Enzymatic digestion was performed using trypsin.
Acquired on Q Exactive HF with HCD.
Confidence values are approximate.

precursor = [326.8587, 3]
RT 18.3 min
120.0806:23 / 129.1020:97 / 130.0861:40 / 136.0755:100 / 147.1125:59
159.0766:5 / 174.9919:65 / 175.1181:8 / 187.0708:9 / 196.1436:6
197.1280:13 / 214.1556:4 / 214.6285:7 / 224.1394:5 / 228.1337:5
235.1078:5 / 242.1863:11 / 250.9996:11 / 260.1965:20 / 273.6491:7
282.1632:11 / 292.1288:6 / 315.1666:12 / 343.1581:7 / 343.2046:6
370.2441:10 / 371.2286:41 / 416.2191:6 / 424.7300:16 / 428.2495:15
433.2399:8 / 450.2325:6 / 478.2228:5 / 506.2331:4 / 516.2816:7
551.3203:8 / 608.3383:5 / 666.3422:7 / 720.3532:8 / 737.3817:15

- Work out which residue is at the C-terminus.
  Lysine [K].

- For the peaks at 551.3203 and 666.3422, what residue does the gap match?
  Peak-to-peak difference 115.0219; matches aspartate (D), residue mass 115.0269.

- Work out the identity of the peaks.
  y1-H2O 129.1020 | y1-NH3 130.0861 | immonium Y 136.0755 | y1 147.1125 | int(AD-CO) 159.0766 | int(AD) 187.0708 | b4++ 214.6285 | b2 242.1863 | y2 260.1965 | int(YQ) 292.1288 | int(KAD) 315.1666 | y3-H2O 370.2441 | y3-NH3 371.2286 | y7-NH3++ 424.7300 | b4 428.2495 | y7++ 433.2399 | y4 551.3203 | y5 666.3422 | y6-NH3 720.3532 | y6 737.3817

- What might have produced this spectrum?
  LKADYQIK, 99%

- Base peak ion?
  That's immonium Y at m/z 136.0755, in other words the immonium ion of tyrosine.

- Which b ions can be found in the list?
  b2 and b4.